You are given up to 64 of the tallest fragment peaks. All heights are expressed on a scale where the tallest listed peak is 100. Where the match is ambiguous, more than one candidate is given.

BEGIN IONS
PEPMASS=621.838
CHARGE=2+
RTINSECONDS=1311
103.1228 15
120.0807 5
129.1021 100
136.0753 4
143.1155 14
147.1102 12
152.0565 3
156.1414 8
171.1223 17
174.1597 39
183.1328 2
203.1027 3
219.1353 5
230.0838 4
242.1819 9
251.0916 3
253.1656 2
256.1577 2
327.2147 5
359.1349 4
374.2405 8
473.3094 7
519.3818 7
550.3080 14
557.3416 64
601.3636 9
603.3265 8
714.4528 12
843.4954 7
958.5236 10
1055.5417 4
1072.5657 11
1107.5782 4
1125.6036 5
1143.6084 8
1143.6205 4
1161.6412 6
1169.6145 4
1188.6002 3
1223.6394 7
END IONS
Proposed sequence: VANDELQVNIK
Confidence: very strong, 99%
Next best: none in contention
PTMs: none | Matched intensity: 38% | Cleavage: one end was not made by the enzyme | Residues the ladder does not order: N9-K11
Interpreted peaks: 129.1021 [y1-H2O], 374.2405 [y3], 473.3094 [y4], 601.3636 [y5], 714.4528 [y6], 843.4954 [y7], 958.5236 [y8], 1055.5417 [y9-NH3], 1072.5657 [y9], 1143.6084 [y10]

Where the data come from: The protease used was trypsin.